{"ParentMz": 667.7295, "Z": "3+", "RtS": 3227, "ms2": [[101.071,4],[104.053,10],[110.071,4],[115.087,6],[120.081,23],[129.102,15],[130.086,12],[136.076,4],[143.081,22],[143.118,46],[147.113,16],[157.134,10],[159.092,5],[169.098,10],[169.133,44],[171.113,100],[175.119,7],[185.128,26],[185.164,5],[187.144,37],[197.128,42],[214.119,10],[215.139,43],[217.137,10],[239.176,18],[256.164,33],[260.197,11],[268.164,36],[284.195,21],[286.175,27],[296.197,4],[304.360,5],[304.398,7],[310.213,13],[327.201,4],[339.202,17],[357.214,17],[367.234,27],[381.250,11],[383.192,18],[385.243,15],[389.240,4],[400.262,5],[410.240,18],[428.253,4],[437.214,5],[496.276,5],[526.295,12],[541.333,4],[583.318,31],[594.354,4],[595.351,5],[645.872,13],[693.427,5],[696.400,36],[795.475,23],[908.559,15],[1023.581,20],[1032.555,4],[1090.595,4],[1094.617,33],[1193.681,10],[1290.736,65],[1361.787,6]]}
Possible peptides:
1. VALTLAAAPVADLVLGHELK [99%]
Precursor mass error: -0.2 ppm
Bond coverage: 16 of 19
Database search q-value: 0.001
Fragment ions: [(171.11, "b2"), (1290.74, "y12"), (143.12, "a2"), (169.13, "PV-CO internal"), (215.14, "LT internal"), (197.13, "PV internal"), (187.14, "LT-CO internal"), (268.16, "APV internal"), (696.40, "y6"), (256.16, "LAA internal"), (1094.62, "y10"), (583.32, "y5"), (367.23, "b4-H2O"), (286.18, "ALT internal"), (185.13, "AL internal"), (795.48, "y7"), (143.08, "AA internal"), (284.20, "b3"), (1023.58, "y9"), (383.19, "PVAD internal"), (357.21, "TLAA internal"), (339.20, "AAPV internal"), (147.11, "y1"), (129.10, "y1-H2O"), (908.56, "y8"), (385.24, "b4"), (645.87, "y12++"), (130.09, "y1-NH3"), (526.30, "y4"), (260.20, "y2"), (214.12, "AAA internal"), (1193.68, "y11"), (157.13, "AL-CO internal"), (169.10, "AP internal"), (115.09, "AA-CO internal"), (1361.79, "y13"), (496.28, "PVADL internal"), (693.43, "b8-H2O"), (437.21, "LGHE internal"), (389.24, "y3"), (110.07, "imm H"), (327.20, "LAAA internal")]

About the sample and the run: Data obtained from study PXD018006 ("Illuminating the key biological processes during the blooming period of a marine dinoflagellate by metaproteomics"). Sample: Prorocentrum donghaiense. The proteins underwent trypsin digestion. Instrument used: Q Exactive HF. Fragmentation used: HCD.